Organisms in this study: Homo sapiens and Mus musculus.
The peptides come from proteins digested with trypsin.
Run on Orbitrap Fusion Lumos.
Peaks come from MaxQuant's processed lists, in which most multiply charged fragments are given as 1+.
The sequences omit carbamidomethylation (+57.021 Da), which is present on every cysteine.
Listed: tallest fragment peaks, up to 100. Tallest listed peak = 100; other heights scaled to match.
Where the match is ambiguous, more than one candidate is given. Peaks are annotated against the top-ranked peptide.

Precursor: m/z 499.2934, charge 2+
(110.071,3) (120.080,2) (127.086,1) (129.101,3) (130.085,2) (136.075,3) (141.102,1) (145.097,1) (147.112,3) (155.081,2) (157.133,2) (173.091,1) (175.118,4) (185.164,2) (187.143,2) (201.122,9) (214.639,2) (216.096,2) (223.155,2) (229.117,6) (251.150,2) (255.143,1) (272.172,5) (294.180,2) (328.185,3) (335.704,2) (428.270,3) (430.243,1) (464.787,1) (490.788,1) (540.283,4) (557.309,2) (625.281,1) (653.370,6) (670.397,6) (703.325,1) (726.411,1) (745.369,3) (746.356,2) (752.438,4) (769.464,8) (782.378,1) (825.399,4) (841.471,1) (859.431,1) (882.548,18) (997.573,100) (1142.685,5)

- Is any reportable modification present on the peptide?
  No modifications to list.

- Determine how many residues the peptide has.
  Residue count: 8.

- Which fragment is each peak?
  175.118 = y1+, 272.172 = y2+, 428.270 = y3+, 557.309 = y4+, 670.397 = y5+, 335.704 = y5++, 769.464 = y6+, 882.548 = y7+, 229.117 = b2+, 328.185 = b3+, 726.411 = b6+, 255.143 = y2-NH3+, 540.283 = y4-NH3+, 653.370 = y5-NH3+, 752.438 = y6-NH3+, 201.122 = a2+, 997.573 = parent+

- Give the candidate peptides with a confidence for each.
  DLVIERPR
Confidence in the match: 0.99

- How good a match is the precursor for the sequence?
  The calculated m/z is 499.2931, so the error is +0.6 ppm.

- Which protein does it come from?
  Protein PRRC2C (PRRC2C, Q9Y520, Homo sapiens), residues 1145 to 1152.

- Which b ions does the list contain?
  b2, b3 and b6.

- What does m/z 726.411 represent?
  m/z 726.411 is identified as b6+, representing the first 6 residues (DLVIER), charge 1+.